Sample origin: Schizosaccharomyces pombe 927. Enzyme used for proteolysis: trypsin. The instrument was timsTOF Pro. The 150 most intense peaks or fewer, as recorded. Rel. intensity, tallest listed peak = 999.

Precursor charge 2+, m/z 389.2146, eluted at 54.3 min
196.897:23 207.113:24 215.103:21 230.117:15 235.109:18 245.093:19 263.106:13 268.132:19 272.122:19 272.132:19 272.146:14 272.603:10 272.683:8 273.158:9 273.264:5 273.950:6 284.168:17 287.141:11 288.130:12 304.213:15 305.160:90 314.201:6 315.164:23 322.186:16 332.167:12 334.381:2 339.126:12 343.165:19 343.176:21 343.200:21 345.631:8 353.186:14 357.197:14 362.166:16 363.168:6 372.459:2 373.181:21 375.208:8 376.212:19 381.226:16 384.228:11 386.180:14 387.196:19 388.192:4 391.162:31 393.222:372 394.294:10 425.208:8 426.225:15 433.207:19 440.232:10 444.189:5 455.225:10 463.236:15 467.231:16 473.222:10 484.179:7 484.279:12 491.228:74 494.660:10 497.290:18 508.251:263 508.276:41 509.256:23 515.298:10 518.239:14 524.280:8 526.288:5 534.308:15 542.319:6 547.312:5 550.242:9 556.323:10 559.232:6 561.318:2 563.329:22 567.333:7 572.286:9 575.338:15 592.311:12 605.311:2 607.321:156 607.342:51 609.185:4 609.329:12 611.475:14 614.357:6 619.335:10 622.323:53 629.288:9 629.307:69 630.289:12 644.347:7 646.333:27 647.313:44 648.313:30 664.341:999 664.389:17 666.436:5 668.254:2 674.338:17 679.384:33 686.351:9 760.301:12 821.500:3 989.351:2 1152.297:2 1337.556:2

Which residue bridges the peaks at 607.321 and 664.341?
Observed difference: 57.020. Matching residue: glycine (G). Residue mass: 57.021.

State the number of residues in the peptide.
7 residues.

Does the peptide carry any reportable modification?
Nope.

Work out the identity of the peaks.
322.186 y2 +FR; 393.222 y3 +A; 508.251 y4 +D; 607.321 y5 +V; 664.341 y6 +G; 305.160 y2-NH3; 491.228 y4-NH3; 646.333 y6-H2O; 647.313 y6-NH3; 215.103 internal-VD; 272.122 internal-GVD; 433.207 internal-VDAF; 509.256 y4 iso1; 648.313 y6-NH3 iso1

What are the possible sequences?
IGVDAFR
P(correct): 99%
Runners-up: nothing close

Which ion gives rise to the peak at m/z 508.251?
Assignment for m/z 508.251: y4, i.e. the last 4 residues (DAFR), charge 1+.